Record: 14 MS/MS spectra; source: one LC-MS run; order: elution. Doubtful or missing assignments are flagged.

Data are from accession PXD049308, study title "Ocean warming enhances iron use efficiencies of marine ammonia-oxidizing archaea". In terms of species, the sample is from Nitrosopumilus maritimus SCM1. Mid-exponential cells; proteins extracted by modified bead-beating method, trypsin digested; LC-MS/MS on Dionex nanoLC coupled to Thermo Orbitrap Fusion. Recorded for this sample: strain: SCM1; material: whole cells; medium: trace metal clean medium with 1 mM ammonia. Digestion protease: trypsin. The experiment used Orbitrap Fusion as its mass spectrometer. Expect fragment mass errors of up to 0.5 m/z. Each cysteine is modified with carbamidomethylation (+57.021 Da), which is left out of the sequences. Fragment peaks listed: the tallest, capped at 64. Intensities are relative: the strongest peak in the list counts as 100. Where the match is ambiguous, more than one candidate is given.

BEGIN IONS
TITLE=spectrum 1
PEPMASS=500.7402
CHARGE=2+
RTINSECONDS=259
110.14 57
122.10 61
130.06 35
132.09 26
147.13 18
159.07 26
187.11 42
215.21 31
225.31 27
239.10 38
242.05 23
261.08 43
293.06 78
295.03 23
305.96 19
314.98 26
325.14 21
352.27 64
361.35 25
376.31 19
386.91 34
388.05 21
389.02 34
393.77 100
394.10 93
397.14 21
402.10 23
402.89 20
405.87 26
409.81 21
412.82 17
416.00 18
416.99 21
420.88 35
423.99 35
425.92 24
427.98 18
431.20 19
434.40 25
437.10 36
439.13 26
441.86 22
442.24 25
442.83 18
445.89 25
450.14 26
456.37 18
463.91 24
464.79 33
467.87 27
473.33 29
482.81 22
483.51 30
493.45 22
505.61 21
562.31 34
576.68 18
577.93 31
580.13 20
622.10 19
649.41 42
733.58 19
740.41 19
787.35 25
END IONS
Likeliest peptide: TLHSDGENK
Confidence: 99%
Precursor mass error: +3.7 ppm
Cleavages seen: 5 of 8
Protein: 4Fe-4S ferredoxin iron-sulfur binding domain protein (Nmar_0239, A9A307)
Measured neutral mass: 999.466 Da
Ion assignments:
mz,ion
110.14,imm(H)
147.13,y1
187.11,a2
215.21,b2
261.08,y2
352.27,b3
393.77,y7 2+
562.31,y5
649.41,y6
740.41,b7

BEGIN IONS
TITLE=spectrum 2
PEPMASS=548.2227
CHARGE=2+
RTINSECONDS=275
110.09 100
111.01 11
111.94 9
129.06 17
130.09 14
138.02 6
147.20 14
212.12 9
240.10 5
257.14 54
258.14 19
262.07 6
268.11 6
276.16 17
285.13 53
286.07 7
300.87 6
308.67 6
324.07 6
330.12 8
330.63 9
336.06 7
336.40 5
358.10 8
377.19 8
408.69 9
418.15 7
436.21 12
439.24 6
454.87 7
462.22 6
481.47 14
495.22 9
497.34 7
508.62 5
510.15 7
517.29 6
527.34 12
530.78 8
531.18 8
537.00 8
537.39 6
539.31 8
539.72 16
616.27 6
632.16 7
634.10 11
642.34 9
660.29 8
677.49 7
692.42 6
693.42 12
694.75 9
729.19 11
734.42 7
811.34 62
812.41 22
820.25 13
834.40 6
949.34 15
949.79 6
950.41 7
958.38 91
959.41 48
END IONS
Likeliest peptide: HFCNTCEK
Confidence: 99%
Precursor mass error: +3.2 ppm
Cleavages seen: 6 of 7
Protein: Zinc-ribbon domain-containing protein (Nmar_0209, A9A2X7)
Measured neutral mass: 1094.431 Da
Ion assignments:
mz,ion
129.06,y1-H2O
147.20,y1
257.14,a2
276.16,y2
285.13,b2
330.63,b5 2+
418.15,y3-H2O
436.21,y3
531.18,a4
537.39,y4
539.31,prec-H2O 2+
642.34,b5-H2O
660.29,b5
811.34,y6
812.41,y6 iso1
820.25,b6
949.34,b7
958.38,y7
959.41,y7 iso1

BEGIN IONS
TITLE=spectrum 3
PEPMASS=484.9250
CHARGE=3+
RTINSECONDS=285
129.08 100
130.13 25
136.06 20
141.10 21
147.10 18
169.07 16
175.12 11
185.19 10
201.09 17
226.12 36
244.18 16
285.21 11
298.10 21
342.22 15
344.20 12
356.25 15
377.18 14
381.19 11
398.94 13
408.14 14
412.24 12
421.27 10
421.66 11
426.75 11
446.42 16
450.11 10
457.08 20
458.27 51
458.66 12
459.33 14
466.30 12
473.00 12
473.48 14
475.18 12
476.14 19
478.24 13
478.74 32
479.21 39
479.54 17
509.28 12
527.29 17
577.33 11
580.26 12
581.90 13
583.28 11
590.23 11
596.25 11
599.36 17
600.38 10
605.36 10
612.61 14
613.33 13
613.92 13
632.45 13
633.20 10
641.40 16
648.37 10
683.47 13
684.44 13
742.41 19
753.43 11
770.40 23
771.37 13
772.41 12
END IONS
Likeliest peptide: QRIENEPKPGER
Confidence: 99%
Precursor mass error: +3.5 ppm
Cleavages seen: 6 of 11
Protein: Uncharacterized protein (Nmar_1460, A9A3U4)
Measured neutral mass: 1451.753 Da
Ion assignments:
mz,ion
175.12,y1
285.21,b2
342.22,y6 2+
458.27,y4
479.21,prec-H2O 3+
509.28,b4-H2O
527.29,b4
641.40,b5
683.47,y6
770.40,b6
771.37,b6 iso1

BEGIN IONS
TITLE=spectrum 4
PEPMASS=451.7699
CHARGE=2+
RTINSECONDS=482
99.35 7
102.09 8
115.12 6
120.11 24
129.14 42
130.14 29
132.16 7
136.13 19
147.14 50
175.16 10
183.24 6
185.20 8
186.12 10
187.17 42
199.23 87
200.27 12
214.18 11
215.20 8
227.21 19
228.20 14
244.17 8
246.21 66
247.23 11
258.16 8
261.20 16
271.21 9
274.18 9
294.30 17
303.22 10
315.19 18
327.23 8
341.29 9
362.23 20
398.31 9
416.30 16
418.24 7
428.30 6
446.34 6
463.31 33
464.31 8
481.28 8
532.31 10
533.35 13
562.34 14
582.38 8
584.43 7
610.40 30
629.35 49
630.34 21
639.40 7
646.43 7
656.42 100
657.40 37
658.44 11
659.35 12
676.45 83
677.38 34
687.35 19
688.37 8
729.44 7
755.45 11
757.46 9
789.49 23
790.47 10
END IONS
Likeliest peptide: IINVTTNK
Confidence: 99%
Precursor mass error: +2.2 ppm
Cleavages seen: 7 of 7
Protein: Coenzyme A biosynthesis bifunctional protein CoaBC (coaBC, A9A2U0)
Measured neutral mass: 901.525 Da
Ion assignments:
mz,ion
129.14,y1-H2O
147.14,y1
199.23,a2
227.21,b2
244.17,y2-NH3
261.20,y2
341.29,b3
362.23,y3
446.34,y4-NH3
463.31,y4
464.31,y4 iso1
562.34,y5
659.35,y6-NH3
676.45,y6
677.38,y6 iso1
789.49,y7
790.47,y7 iso1

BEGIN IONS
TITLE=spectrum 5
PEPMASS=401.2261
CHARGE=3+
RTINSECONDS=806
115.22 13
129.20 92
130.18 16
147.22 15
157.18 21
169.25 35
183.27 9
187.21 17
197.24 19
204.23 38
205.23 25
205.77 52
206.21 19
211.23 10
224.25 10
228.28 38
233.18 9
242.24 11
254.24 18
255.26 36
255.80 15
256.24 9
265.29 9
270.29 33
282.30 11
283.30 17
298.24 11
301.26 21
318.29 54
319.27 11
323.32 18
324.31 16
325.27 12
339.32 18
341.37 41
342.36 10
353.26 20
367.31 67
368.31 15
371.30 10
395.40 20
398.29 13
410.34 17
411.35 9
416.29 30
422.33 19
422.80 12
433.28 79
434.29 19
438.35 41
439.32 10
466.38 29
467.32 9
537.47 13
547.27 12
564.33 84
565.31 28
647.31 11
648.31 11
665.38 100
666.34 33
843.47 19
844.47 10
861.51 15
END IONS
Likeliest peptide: VKIPVTMDNGK
Confidence: 99%
Precursor mass error: +2.3 ppm
Cleavages seen: 9 of 10
Protein: Glutamate dehydrogenase (Nmar_1312, A9A2G9)
Measured neutral mass: 1200.656 Da
Ion assignments:
mz,ion
129.20,y1-H2O
147.22,y1
187.21,y2-NH3
204.23,y2
211.23,b2-NH3
228.28,b2
301.26,y3-NH3
318.29,y3
323.32,b3-H2O
341.37,b3
395.40,prec-H2O 3+
416.29,y4-NH3
433.28,y4
434.29,y4 iso1
438.35,b4
439.32,b4 iso1
537.47,b5
564.33,y5
565.31,y5 iso1
665.38,y6
666.34,y6 iso1
861.51,y8

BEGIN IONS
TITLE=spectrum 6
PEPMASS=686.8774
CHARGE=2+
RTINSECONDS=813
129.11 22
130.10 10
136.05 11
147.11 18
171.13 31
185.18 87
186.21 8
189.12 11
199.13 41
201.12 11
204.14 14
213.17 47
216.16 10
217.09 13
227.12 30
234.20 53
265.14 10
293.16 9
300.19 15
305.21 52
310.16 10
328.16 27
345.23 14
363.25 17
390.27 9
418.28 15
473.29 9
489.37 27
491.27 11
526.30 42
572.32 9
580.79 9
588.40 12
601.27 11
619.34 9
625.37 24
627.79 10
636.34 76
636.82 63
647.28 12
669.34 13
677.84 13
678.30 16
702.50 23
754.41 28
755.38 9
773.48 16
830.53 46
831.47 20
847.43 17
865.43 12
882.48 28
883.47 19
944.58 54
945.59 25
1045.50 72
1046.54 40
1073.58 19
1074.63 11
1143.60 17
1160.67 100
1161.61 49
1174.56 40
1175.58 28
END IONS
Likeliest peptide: VLSENGANVAITGK
Confidence: 99%
Precursor mass error: +3.2 ppm
Cleavages seen: 12 of 13
Protein: Short-chain dehydrogenase/reductase SDR (Nmar_0026, A9A517)
Measured neutral mass: 1371.740 Da
Ion assignments:
mz,ion
129.11,y1-H2O
147.11,y1
185.18,a2
204.14,y2
213.17,b2
300.19,b3
305.21,y3
418.28,y4
489.37,y5
526.30,b5-NH3
572.32,a6
588.40,y6
677.84,prec-H2O 2+
702.50,y7
773.48,y8
830.53,y9
831.47,y9 iso1
944.58,y10
945.59,y10 iso1
1073.58,y11
1074.63,y11 iso1
1143.60,y12-NH3
1160.67,y12
1161.61,y12 iso1

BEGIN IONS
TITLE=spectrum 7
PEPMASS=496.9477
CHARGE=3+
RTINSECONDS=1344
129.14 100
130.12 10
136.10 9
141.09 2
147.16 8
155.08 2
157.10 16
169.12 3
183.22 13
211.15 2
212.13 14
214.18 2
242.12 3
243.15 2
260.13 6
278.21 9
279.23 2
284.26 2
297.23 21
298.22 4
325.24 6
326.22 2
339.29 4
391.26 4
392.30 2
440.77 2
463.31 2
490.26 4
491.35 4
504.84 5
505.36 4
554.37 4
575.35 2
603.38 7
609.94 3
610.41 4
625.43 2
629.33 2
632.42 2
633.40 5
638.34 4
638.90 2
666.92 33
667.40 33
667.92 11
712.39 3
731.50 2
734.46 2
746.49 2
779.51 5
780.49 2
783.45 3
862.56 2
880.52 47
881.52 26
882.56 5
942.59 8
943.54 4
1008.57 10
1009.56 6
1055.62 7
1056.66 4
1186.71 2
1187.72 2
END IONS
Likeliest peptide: GVGGPIKPASAYLMK
Confidence: 99%
Precursor mass error: +2.9 ppm
Cleavages seen: 12 of 14
Protein: Myo-inositol-1-phosphate synthase (Nmar_0649, A9A3B6)
Measured neutral mass: 1487.821 Da
Ion assignments:
mz,ion
129.14,a2 or y1-H2O
136.10,imm(Y)
147.16,y1
157.10,b2
214.18,b3
260.13,y2-H2O
278.21,y2
391.26,y3
440.77,y8 2+
504.84,y9 2+
554.37,y4
609.94,y11 2+
625.43,y5
638.34,y12 2+
666.92,y13 2+
712.39,y6
783.45,y7
880.52,y8
881.52,y8 iso1
1008.57,y9
1009.56,y9 iso1

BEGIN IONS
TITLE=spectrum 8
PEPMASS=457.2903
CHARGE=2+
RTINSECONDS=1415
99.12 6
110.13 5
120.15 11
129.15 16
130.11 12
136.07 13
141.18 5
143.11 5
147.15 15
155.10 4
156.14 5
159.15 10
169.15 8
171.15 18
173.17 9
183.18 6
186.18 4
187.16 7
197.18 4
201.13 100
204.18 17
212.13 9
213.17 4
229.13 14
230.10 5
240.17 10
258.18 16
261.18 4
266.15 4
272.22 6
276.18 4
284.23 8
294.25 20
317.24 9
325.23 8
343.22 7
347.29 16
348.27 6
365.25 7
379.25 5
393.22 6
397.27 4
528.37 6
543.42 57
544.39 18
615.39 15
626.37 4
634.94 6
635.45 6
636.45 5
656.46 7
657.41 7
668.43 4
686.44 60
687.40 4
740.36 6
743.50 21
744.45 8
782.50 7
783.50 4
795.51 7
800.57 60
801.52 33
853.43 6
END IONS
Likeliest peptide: IGSLPVSLK
Confidence: 99%
Precursor mass error: +1.8 ppm
Cleavages seen: 6 of 8
Protein: Glutamine synthetase (Nmar_1771, A9A3W7)
Measured neutral mass: 912.566 Da
Ion assignments:
mz,ion
129.15,y1-H2O
143.11,a2
147.15,y1
171.15,b2
240.17,b3-H2O
258.18,b3
272.22,y5 2+
343.22,a4
347.29,y3
543.42,y5
544.39,y5 iso1
626.37,a7
656.46,y6
743.50,y7
744.45,y7 iso1
782.50,y8-H2O
800.57,y8
801.52,y8 iso1

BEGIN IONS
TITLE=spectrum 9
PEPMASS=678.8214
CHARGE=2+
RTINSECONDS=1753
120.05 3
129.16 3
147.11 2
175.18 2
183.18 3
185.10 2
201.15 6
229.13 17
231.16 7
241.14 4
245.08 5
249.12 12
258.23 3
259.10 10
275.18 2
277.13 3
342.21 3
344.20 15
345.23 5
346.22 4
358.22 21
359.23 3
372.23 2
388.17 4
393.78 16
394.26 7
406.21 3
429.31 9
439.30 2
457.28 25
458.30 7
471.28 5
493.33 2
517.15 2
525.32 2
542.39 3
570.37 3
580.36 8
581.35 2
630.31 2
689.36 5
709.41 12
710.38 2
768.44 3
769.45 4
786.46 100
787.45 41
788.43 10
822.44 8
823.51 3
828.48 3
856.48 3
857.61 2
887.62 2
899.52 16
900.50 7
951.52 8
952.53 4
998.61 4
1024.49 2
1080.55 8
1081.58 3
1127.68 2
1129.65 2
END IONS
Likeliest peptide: EFEELESFAQK
Confidence: 90%
Precursor mass error: +2.8 ppm
Cleavages seen: 8 of 10
Protein: Uncharacterized protein (Nmar_0630, A9A397)
Measured neutral mass: 1355.628 Da
Ion assignments:
mz,ion
120.05,imm(F)
129.16,y1-H2O
147.11,y1
249.12,a2
258.23,y2-NH3
259.10,b2-H2O
275.18,y2
277.13,b2
388.17,b3-H2O
406.21,b3
493.33,y4
517.15,b4-H2O
580.36,y5
581.35,y5 iso1
630.31,b5-H2O
709.41,y6
710.38,y6 iso1
822.44,y7
823.51,y7 iso1
951.52,y8
952.53,y8 iso1
1080.55,y9
1081.58,y9 iso1

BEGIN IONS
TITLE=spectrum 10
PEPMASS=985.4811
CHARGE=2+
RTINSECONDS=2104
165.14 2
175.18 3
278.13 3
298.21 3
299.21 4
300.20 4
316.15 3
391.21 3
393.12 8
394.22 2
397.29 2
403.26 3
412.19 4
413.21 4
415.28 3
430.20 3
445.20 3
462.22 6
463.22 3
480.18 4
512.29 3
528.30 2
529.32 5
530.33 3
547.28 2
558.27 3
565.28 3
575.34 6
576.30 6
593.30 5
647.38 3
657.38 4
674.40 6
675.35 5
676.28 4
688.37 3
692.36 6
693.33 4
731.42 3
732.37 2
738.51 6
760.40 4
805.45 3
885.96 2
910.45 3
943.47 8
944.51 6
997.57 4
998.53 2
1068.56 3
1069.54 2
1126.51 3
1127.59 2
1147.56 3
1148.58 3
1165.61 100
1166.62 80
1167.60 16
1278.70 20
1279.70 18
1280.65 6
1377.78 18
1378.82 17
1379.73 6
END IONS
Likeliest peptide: YNDSIVIPASGDSEFSLR
Confidence: 99%
Precursor mass error: +2.4 ppm
Cleavages seen: 11 of 17
Protein: OBG-type G domain-containing protein (Nmar_0980, A9A3E4)
Measured neutral mass: 1968.948 Da
Ion assignments:
mz,ion
175.18,y1
278.13,b2
393.12,b3
394.22,b3 iso1
462.22,b4-H2O
480.18,b4
565.28,a5
575.34,b5-H2O
576.30,b5-NH3
593.30,b5
674.40,b6-H2O
692.36,b6
693.33,b6 iso1
738.51,y6
805.45,b7
910.45,y8
997.57,y9
998.53,y9 iso1
1068.56,y10
1069.54,y10 iso1
1147.56,y11-H2O
1148.58,y11-NH3
1165.61,y11
1166.62,y11 iso1
1278.70,y12
1279.70,y12 iso1
1377.78,y13
1378.82,y13 iso1

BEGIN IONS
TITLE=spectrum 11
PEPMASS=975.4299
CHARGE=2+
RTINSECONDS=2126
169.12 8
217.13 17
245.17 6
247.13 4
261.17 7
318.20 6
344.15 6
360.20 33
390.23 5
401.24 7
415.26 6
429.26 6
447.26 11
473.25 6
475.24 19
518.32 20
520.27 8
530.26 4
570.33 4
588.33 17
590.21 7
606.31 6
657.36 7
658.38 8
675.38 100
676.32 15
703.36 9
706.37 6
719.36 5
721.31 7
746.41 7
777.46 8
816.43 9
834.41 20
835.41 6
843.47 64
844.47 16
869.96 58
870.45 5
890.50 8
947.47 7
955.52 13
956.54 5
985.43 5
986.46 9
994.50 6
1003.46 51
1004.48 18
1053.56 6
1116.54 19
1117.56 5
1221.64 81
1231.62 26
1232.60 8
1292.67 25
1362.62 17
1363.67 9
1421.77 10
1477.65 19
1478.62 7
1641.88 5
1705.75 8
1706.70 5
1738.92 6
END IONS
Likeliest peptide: IMDLDMDICPAPGMENK
Confidence: 99%
Precursor mass error: +2.5 ppm
Cleavages seen: 12 of 16
Protein: Pyridoxal-5'-phosphate-dependent protein beta subunit (Nmar_1517, A9A4V9)
Measured neutral mass: 1948.845 Da
Ion assignments:
mz,ion
217.13,a2
245.17,b2
261.17,y2
360.20,b3
390.23,y3
473.25,b4
570.33,b5-H2O
588.33,b5
657.36,y6-H2O
658.38,y6-NH3
675.38,y6
676.32,y6 iso1
719.36,b6
746.41,y7
816.43,b7-H2O
834.41,b7
835.41,b7 iso1
843.47,y8
844.47,y8 iso1
947.47,b8
985.43,y9-H2O
986.46,y9-NH3
1003.46,y9
1004.48,y9 iso1
1116.54,y10
1117.56,y10 iso1
1231.62,y11
1232.60,y11 iso1
1362.62,y12
1363.67,y12 iso1
1477.65,y13
1478.62,y13 iso1
1705.75,y15
1706.70,y15 iso1

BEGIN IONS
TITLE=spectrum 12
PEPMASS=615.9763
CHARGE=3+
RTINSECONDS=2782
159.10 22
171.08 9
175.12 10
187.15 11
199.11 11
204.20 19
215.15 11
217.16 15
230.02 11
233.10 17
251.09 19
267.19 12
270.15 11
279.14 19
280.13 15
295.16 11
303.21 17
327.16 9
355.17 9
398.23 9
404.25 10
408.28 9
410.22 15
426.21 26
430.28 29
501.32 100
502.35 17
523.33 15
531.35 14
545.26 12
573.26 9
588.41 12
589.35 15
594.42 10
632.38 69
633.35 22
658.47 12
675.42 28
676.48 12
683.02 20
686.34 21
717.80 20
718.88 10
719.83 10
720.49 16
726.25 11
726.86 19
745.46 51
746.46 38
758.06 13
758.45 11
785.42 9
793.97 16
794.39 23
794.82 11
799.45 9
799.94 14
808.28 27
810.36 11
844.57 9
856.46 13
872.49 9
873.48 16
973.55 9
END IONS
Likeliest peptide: YDFFLADTQIMPTVGK
Confidence: 99%
Precursor mass error: +2.8 ppm
Cleavages seen: 12 of 15
Protein: Large ribosomal subunit protein uL1 (rpl1, A9A579)
Measured neutral mass: 1844.907 Da
Ion assignments:
mz,ion
187.15,y2-NH3
204.20,y2
251.09,a2
279.14,b2
303.21,y3
398.23,a3
404.25,y4
426.21,b3
501.32,y5
502.35,y5 iso1
545.26,y10 2+ or a4
573.26,b4
632.38,y6
633.35,y6 iso1
686.34,b5
745.46,y7
872.49,b7
873.48,y8
973.55,b8

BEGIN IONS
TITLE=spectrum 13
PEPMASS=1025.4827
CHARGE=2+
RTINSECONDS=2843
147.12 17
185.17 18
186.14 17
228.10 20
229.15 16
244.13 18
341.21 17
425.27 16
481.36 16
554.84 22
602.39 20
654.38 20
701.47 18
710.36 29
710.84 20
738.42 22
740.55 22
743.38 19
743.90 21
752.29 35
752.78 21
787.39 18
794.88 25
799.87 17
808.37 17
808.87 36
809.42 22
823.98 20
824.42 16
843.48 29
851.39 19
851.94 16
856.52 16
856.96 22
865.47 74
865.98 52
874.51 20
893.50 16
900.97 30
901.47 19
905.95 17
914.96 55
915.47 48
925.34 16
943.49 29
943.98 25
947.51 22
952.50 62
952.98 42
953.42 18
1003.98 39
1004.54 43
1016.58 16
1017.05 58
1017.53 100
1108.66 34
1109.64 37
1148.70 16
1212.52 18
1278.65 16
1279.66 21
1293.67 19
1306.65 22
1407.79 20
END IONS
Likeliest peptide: GMAEFSNQFHVVAMQEPK
Confidence: 60%
Measured neutral mass: 2048.951 Da
Ion assignments:
mz,ion
147.12,y1
244.13,y2
865.47,b8
901.47,y8
952.50,b17 2+
1016.58,prec-H2O 2+

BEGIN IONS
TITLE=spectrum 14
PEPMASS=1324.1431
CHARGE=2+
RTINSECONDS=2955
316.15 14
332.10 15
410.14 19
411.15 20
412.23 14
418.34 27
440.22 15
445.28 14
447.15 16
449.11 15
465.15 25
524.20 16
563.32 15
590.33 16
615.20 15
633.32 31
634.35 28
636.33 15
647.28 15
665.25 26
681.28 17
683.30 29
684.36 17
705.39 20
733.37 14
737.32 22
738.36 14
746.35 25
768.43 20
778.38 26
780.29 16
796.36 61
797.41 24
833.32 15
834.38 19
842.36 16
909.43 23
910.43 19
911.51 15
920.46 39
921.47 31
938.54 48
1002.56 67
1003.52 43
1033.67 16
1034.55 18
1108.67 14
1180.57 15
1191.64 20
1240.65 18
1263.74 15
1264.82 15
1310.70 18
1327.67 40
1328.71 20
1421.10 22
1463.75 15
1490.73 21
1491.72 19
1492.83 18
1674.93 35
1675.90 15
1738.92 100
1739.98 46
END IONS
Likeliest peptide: YADDSMIIPVTNPLDPM[Oxidation]AYITYK
Confidence: 90%
Precursor mass error: +4.5 ppm
Cleavages seen: 7 of 22
Protein: Malate dehydrogenase (mdh, A9A450)
Measured neutral mass: 2646.272 Da
Ion assignments:
mz,ion
332.10,b3-H2O
411.15,y3
447.15,b4-H2O
465.15,b4
524.20,a5 or y4
665.25,b6-H2O
683.30,b6
768.43,a7
778.38,b7-H2O
796.36,b7
797.41,b7 iso1
909.43,b8
1002.56,y8
1003.52,y8 iso1
1310.70,y11-NH3
1327.67,y11
1328.71,y11 iso1
1738.92,y15
1739.98,y15 iso1